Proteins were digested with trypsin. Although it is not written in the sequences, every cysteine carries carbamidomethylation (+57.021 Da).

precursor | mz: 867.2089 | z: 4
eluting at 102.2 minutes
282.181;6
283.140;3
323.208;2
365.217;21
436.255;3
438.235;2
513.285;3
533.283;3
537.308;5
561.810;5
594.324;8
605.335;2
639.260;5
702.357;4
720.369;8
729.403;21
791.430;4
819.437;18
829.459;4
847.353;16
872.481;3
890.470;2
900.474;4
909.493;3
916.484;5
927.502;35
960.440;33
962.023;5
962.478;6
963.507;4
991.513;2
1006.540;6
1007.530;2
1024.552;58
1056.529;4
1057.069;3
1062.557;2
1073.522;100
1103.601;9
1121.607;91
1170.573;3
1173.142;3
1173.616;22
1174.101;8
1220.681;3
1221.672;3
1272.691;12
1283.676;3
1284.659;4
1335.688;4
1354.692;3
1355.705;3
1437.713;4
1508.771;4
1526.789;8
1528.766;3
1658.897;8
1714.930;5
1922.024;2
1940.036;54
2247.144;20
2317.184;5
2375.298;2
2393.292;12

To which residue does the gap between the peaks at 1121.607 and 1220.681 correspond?
Here the gap is 99.074, a match for valine (V) with its residue mass of 99.068.

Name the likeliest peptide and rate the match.
(ac)-MFGNFAHLIPLATAPQGPPKDVPPPTPVNFPR
How sure: 99%

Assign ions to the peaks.
| m/z | ion |
|---|---|
| 1073.522 | b9 |
| 1121.607 | y10 |
| 1024.552 | y9 |
| 1940.036 | y18 |
| 927.502 | y8 |
| 960.440 | b8 |
| 729.403 | y6 |
| 847.353 | b7 |
| 2393.292 | y23 |
| 1103.601 | y10-H2O |
| 1526.789 | b14 |
| 282.181 | int(PLA) |
| 1006.540 | y9-H2O |
| 1714.930 | y16 |
| 639.260 | b5 |
| 1508.771 | b14-H2O |
| 1335.688 | y12 |
| 829.459 | y15^2 |
| 533.283 | y4 |
| 909.493 | y8-H2O |
| 1170.573 | b10 |
| 1355.705 | b12 isotope |
| 1354.692 | b12 |
| 1220.681 | y11 |
| 283.140 | int(PQG) |
| 323.208 | int(PPK) |
| 1007.530 | y9-NH3 |
| 605.335 | int(PQGPPK) |
| 1922.024 | y18-H2O |
| 2375.298 | y23-H2O |
| 438.235 | int(PPKD) |

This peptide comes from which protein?
Uncharacterized protein (SMACR_08289, A0A8S8ZPF2), residues 1 to 32.

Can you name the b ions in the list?
b5, b7, b8, b9, b10, b12 and b14.